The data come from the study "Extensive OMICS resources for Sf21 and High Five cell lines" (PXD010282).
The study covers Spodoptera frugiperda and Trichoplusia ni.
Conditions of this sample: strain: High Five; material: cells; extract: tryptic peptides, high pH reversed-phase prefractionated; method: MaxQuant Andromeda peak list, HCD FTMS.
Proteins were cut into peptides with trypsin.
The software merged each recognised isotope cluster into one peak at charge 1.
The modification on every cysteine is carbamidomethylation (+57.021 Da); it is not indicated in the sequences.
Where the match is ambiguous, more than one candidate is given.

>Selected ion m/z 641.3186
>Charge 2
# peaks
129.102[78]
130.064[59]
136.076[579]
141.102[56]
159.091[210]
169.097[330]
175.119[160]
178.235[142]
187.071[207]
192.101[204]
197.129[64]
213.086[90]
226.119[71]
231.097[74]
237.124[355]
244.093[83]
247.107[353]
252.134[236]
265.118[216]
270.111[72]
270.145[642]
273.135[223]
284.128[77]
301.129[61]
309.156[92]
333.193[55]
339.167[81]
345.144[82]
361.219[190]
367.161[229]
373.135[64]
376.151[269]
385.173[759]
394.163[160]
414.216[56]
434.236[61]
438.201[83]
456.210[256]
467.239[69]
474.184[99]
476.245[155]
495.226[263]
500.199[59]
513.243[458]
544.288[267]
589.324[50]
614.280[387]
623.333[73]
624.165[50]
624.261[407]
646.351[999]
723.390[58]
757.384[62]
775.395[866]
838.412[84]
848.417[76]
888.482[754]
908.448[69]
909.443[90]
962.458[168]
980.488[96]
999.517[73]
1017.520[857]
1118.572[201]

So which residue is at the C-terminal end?
It is arginine (R).

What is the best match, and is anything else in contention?
1) YTELEGLDVSR (firm)

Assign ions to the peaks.
646.351  y6
775.395  y7
1017.520  y9
888.482  y8
136.076  Y immonium
237.124  a2
247.107  b2-H2O
376.151  b3-H2O
265.118  b2
187.071  int(EG)
1118.572  y10
361.219  y3
175.119  y1
394.163  b3
476.245  y4
213.086  int(TE-H2O)
231.097  int(TE)
999.517  y9-H2O
757.384  y7-H2O
589.324  y5

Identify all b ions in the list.
b2 and b3.

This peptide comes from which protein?
Insulin receptor substrate 1 (LOC113497656, A0A7E5VXQ7, Trichoplusia ni), residues 436 to 446.

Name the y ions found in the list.
y1, y3, y4, y5, y6, y7, y8, y9 and y10.